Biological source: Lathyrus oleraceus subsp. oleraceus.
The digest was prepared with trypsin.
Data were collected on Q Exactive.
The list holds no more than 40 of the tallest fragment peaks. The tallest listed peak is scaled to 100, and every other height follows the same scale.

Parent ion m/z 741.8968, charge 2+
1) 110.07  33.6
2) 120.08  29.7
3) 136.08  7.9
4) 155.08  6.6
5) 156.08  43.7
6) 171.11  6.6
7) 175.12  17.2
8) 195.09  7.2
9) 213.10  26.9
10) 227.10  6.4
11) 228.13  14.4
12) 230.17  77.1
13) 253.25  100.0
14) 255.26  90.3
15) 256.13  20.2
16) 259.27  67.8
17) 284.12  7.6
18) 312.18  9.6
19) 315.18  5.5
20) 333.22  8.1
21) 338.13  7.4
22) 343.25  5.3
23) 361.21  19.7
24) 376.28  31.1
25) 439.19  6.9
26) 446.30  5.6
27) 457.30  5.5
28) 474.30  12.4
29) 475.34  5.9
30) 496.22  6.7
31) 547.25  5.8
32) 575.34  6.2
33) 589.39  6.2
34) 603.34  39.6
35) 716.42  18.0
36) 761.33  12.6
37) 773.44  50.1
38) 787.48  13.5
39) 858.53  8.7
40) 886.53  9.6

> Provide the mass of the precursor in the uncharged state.
Computed: 1481.779 Da. Method: (m/z − 1.00728) × 2.

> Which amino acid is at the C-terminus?
H (histidine).

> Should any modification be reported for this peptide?
Yes, list a TMT 6/10/11-plex tag on the N-terminus.

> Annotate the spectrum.
110.07 imm. H | 156.08 y1 | 195.09 y2-H2O | 213.10 y2 | 230.17 cleaved tag | 256.13 internal TGP | 284.12 internal GPE | 333.22 a1 | 361.21 b1 | 439.19 y4 | 446.30 a2 | 474.30 b2 | 496.22 y5 | 575.34 a3 | 603.34 b3 | 716.42 b4 | 773.44 b5 | 858.53 a6 | 886.53 b6

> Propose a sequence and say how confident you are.
[+229.1629]-MIELGITGPEGH, probability 0.99

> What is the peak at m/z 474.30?
Assignment for m/z 474.30: b2, i.e. the first 2 residues (MI), charge 1+.

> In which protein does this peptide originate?
dihydropyrimidinase (KIW84_035622, A0A9D4Y2M9, Pisum sativum), residues 564 to 575; the same sequence is also encoded elsewhere (other genes: 12).